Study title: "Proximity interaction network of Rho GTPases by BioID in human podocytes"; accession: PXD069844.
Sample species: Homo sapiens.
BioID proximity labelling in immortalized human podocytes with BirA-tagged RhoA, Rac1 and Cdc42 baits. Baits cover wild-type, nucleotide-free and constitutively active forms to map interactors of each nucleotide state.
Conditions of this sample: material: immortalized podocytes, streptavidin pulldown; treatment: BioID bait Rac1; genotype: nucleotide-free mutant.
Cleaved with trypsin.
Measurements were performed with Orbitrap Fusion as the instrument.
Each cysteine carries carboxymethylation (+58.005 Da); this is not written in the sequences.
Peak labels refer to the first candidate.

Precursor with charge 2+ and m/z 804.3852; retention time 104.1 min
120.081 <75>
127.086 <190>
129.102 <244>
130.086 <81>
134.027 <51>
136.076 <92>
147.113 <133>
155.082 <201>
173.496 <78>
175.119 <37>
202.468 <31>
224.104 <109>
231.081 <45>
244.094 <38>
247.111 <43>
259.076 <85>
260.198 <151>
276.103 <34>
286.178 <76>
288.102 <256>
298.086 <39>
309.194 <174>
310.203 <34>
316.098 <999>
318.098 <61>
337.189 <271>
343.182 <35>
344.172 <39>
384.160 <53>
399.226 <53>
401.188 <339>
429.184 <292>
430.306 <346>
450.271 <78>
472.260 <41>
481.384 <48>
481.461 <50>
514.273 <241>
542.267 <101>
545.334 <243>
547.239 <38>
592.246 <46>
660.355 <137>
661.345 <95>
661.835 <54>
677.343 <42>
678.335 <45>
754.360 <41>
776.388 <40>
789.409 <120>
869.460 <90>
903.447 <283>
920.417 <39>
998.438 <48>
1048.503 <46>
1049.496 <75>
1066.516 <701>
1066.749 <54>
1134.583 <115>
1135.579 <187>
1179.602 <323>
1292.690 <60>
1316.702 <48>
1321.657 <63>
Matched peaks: 147.113 (y1); 260.198 (y2); 430.306 (y4); 545.334 (y5); 660.355 (y6); 789.409 (y7); 903.447 (y8); 1066.516 (y9); 1179.602 (y10); 1292.690 (y11); 155.082 (b2); 316.098 (b3); 429.184 (b4); 542.267 (b5); 129.102 (y1-H2O); 130.086 (y1-NH3); 1048.503 (y9-H2O); 1049.496 (y9-NH3); 298.086 (b3-H2O); 127.086 (a2); 288.102 (a3); 401.188 (a4); 514.273 (a5); 231.081 (internal PC-CO); 244.094 (internal NE); 259.076 (internal PC); 399.226 (internal N[Deamidated]GII); 136.076 (immonium Y)
Best hit: GPCIIYNEDN[Deamidated]GIIK
Est. probability: 99%
Modifications: deamidation on N10
Formula: C70H110N16O25S
Share of listed intensity explained: 71%
Backbone bonds with an ion: 11 of 13
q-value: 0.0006
Stretches of unproven order: G1-P2, G11-I12